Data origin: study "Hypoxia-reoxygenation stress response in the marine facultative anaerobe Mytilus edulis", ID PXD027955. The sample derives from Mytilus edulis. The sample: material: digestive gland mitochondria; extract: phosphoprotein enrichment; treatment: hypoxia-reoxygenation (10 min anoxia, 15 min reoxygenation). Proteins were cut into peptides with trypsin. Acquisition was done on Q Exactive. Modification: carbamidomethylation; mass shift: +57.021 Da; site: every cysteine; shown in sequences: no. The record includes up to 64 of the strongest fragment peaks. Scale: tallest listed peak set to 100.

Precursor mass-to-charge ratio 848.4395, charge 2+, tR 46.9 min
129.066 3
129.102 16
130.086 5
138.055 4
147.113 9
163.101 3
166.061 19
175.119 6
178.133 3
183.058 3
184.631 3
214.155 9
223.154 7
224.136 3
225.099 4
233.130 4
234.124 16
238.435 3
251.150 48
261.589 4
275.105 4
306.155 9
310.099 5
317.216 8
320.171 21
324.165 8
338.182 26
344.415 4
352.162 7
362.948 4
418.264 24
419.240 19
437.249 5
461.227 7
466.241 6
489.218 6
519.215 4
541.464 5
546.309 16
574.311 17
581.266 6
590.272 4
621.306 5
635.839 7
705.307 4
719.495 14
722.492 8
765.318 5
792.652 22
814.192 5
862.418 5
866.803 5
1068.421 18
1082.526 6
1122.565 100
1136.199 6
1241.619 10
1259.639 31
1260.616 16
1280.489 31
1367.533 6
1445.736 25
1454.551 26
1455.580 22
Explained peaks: 147.113 = y(1) +K; 317.216 = y(3) +GL; 418.264 = y(4) +T; 1122.565 = y(10); 1259.639 = y(11) +H; 1445.736 = y(13) +SV; 251.150 = b(2) +IH; 338.182 = b(3) +S; 437.249 = b(4) +V; 574.311 = b(5) +H; 590.272 = b(10)²⁺; 129.102 = y(1)-H2O; 130.086 = y(1)-NH3; 1241.619 = y(11)-H2O; 621.306 = y(11)-H2O²⁺; 320.171 = b(3)-H2O; 419.240 = b(4)-H2O; 581.266 = b(10)-H2O²⁺; 223.154 = a(2); 225.099 = internal HS; 306.155 = internal HSV-H2O; 324.165 = internal HSV; 461.227 = internal HSVH; 705.307 = internal PYEESV
Peptide: IHSVHPYEESVTGLK
Match confidence: very high
Alternatives: nothing close
Modified residues: none; Mass error: +1.0 ppm; Share of listed intensity explained: 55%; Neutral mass: 1694.864 Da; Order taken from the database: I1-H2, P6-S10, G13-L14